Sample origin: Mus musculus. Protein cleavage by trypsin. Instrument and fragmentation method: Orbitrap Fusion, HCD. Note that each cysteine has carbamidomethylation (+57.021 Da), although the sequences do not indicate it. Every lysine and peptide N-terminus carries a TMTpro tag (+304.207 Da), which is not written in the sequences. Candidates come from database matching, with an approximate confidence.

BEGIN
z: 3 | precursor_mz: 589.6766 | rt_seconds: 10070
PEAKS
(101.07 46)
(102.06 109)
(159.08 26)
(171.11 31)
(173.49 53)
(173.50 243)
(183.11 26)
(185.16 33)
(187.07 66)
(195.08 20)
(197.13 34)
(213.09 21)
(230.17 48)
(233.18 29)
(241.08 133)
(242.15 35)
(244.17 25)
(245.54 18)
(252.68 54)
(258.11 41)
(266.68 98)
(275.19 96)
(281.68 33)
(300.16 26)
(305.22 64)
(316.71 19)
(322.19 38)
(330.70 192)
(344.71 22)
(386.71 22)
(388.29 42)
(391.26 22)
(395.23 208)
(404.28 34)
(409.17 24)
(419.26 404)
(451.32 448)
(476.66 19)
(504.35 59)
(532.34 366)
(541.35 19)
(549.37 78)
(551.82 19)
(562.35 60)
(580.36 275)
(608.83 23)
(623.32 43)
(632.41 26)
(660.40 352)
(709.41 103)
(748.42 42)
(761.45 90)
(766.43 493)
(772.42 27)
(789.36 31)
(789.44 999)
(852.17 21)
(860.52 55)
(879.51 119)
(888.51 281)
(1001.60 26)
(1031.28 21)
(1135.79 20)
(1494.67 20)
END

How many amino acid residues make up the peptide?
Length: 10 residues.

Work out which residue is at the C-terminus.
Lysine (K)

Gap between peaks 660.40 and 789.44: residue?
The spacing of 129.04 matches glutamate (E), whose residue mass is 129.04.

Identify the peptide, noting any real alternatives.
NLQEVLGEEK [0.99]

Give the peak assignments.
789.44 [b4+]; 766.43 [y4+]; 451.32 [y1+]; 419.26 [b1+]; 532.34 [b2+]; 660.40 [b3+]; 888.51 [b5+]; 580.36 [y2+]; 879.51 [y5+]; 102.06 [Imm-E]; 709.41 [y3+]; 761.45 [a4+]; 187.07 [int(GE)]; 305.22 [tag ion]; 562.35 [y2-H2O+]; 504.35 [a2+]; 860.52 [a5+]; 101.07 [Imm-Q]; 748.42 [y4-H2O+]; 258.11 [int(QE)]; 242.15 [int(LQ)]; 281.68 [y2-H2O++]; 171.11 [int(LG)]; 772.42 [b4-NH3+]; 1001.60 [b6+]; 632.41 [a3+]; 300.16 [int(LGE)]; 159.08 [int(GE-CO)]; 391.26 [a1+]

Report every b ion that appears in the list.
b1, b2, b3, b4, b5 and b6.

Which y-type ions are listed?
y1, y2, y3, y4 and y5.

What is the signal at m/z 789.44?
The ion at m/z 789.44 is b4+, corresponding to the first 4 residues (NLQE), charge 1+.

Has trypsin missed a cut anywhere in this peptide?
Zero.